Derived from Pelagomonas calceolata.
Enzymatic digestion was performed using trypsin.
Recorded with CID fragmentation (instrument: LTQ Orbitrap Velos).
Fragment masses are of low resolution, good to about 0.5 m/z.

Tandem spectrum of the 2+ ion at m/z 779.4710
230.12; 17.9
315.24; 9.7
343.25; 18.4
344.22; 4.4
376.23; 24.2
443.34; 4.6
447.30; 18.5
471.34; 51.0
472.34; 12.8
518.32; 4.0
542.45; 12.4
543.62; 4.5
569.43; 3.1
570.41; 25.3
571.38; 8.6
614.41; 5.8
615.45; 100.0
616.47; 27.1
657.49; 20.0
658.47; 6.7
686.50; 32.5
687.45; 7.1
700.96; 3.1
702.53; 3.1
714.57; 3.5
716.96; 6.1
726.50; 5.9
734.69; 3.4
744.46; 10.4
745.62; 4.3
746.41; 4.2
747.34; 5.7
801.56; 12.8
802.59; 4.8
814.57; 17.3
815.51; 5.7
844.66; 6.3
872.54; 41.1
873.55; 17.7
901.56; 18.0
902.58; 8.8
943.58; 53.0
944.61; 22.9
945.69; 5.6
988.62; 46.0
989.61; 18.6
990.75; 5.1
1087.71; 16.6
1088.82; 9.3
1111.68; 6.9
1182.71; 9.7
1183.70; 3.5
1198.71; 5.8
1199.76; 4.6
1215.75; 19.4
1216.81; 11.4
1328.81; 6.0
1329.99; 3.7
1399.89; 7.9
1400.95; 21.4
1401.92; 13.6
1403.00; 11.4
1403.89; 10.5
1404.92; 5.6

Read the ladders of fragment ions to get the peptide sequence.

Since the precursor at m/z 779.4710 has charge 2+, its neutral mass is 1556.927 Da.

y series, read from the C-terminus, beginning at water plus a proton (19.018):
y1 376.23: +357.21 = K(+229.16)
y2 447.30: +71.07 = A
y3 518.32: +71.02 = A
y4 615.45: +97.13 = P
y5 686.50: +71.05 = A
y? 814.57: +128.07 = a gap (could be Q, or A + G, in either order)
y? 901.56: +86.99 = S
y? 988.62: +87.06 = S
y? 1087.71: +99.09 = V
y? 1215.75: +128.04 = Q
Subtracting the last y ion from MH+: 342.18 = L/I with the terminal +229.16

With a proton (1.007) as the starting point, the b ladder from the N-terminus reads:
b1 343.25: +342.24 = L/I with the terminal +229.16
b2 471.34: +128.09 = Q
b3 570.41: +99.07 = V
b4 657.49: +87.08 = S
b5 744.46: +86.97 = S
b6 801.56: +57.10 = G
b7 872.54: +70.98 = A
b8 943.58: +71.04 = A
b10 1111.68: +168.10 = a gap (could be A + P, in either order)
b11 1182.71: +71.03 = A
MH+ - H2O - last b ion: 357.21 = K(+229.16)

Calculated mass 1556.929 Da; matched peptide [+229.1629]-IQVSSGAAPAAK[+229.1629]. The mass differences alone cannot distinguish L from I.

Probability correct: 99%
Fragment annotation:
m/z 615.45: y4
m/z 943.58: b8
m/z 471.34: b2
m/z 988.62: y9
m/z 872.54: b7
m/z 686.50: y5
m/z 616.47: y4 isotope
m/z 570.41: b3
m/z 376.23: y1
m/z 944.61: b8 isotope
m/z 657.49: b4
m/z 1215.75: y11
m/z 989.61: y9 isotope
m/z 447.30: y2
m/z 343.25: b1
m/z 901.56: y8
m/z 873.55: b7 isotope
m/z 814.57: y7
m/z 1087.71: y10
m/z 472.34: b2 isotope
m/z 801.56: b6
m/z 542.45: a3
m/z 1216.81: y11 isotope
m/z 744.46: b5
m/z 1182.71: b11
m/z 315.24: a1
m/z 1088.82: y10 isotope
m/z 902.58: y8 isotope
m/z 571.38: b3 isotope
m/z 687.45: y5 isotope
m/z 1111.68: b10
m/z 658.47: b4 isotope
m/z 726.50: b5-H2O
m/z 1198.71: y11-NH3
m/z 815.51: y7 isotope
m/z 802.59: b6 isotope
m/z 1199.76: y11-NH3 isotope
m/z 443.34: a2
m/z 745.62: b5 isotope
m/z 518.32: y3
m/z 1183.70: b11 isotope